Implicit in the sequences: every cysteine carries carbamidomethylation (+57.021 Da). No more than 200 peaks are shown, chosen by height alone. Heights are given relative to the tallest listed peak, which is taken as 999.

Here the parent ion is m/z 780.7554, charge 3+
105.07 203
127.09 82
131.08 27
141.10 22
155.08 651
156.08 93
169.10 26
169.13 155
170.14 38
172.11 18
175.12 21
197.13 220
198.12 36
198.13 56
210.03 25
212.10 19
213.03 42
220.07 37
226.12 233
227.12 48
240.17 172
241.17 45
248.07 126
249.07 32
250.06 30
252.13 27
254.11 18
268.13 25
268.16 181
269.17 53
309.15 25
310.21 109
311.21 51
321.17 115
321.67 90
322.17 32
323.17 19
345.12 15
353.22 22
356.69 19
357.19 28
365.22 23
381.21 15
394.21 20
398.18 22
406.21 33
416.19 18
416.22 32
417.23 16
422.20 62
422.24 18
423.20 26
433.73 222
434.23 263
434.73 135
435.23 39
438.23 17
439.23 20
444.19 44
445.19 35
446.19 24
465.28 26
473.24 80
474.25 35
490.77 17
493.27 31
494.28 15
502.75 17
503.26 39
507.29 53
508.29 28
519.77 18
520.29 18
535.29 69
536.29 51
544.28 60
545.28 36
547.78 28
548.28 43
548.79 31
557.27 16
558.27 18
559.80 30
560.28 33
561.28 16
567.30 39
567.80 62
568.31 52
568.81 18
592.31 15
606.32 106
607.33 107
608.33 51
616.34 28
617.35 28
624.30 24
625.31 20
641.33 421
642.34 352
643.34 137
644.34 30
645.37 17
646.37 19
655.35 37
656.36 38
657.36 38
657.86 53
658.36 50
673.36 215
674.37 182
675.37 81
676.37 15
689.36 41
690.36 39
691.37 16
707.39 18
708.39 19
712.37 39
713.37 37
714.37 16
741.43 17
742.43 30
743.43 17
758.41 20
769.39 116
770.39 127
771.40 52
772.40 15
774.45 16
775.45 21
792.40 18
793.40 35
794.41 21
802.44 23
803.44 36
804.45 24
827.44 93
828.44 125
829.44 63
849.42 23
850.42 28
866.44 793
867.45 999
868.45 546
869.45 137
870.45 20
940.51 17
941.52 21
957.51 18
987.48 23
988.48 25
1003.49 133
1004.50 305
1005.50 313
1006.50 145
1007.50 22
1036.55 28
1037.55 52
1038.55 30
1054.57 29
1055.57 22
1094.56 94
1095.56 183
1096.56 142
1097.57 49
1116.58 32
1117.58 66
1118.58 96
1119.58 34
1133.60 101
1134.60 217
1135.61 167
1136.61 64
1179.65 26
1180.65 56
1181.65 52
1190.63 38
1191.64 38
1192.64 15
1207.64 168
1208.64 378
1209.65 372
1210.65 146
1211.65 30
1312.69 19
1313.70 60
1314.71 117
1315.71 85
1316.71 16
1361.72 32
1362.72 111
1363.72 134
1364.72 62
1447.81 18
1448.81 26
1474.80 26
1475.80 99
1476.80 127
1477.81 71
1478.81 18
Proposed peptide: GPPGPPGLPGPP[Oxidation]GLPGLPGAPAGPSGR, likely
Measured neutral mass: 2339.244 Da
Matched peaks: 127.09 -> a2, 155.08 -> b2, 156.08 -> b2 isotope, 175.12 -> y1, 226.12 -> int. PGA, 227.12 -> int. PGA isotope, 252.13 -> b3, 268.13 -> int. GPP[Oxidation], 268.16 -> int. PGL, 269.17 -> int. PGL isotope, 309.15 -> b4, 321.17 -> y7^2+, 321.67 -> y7^2+ isotope, 322.17 -> y7^2+ 2nd isotope, 323.17 -> int. PGAP, 356.69 -> y8^2+, 365.22 -> int. PPGL, 381.21 -> int. PP[Oxidation]GL, 394.21 -> int. PGAPA, 406.21 -> b5, 416.22 -> y4, 417.23 -> y4 isotope, 422.20 -> int. PGPP[Oxidation]G, 422.24 -> int. PGLPG, 423.20 -> int. PGPP[Oxidation]G isotope, 433.73 -> y10^2+, 438.23 -> int. P[Oxidation]GLPG, 473.24 -> y5, 474.25 -> y5 isotope, 493.27 -> int. PGLPGA, 494.28 -> int. PGLPGA isotope, 503.26 -> b6, 535.29 -> int. PGPP[Oxidation]GL, 536.29 -> int. PGPP[Oxidation]GL isotope, 544.28 -> y6, 545.28 -> y6 isotope, 560.28 -> b7, 561.28 -> b7 isotope, 567.30 -> y13^2+, 624.30 -> y7-17, 625.31 -> y7-17 isotope, 641.33 -> y7, 642.34 -> y7 isotope, 643.34 -> y7 2nd isotope, 644.34 -> y7 3rd isotope, 645.37 -> a8, 655.35 -> b8-18, 673.36 -> b8, 674.37 -> b8 isotope, 675.37 -> b8 2nd isotope, 676.37 -> b8 3rd isotope, 712.37 -> y8, 769.39 -> y9, 827.44 -> b10, 849.42 -> y10-17, 866.44 -> y10, 1036.55 -> y12, 1094.56 -> b13, 1116.58 -> y13-17, 1133.60 -> y13, 1179.65 -> a14, 1207.64 -> b14, 1361.72 -> b16, 1474.80 -> b17

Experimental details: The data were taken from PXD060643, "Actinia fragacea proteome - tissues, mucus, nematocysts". Source species: Actinia fragacea. Experimental condition: extract: SDT buffer protein extract, trypsin digest. Protein cleavage by trypsin. The instrument in this experiment was Q Exactive HF.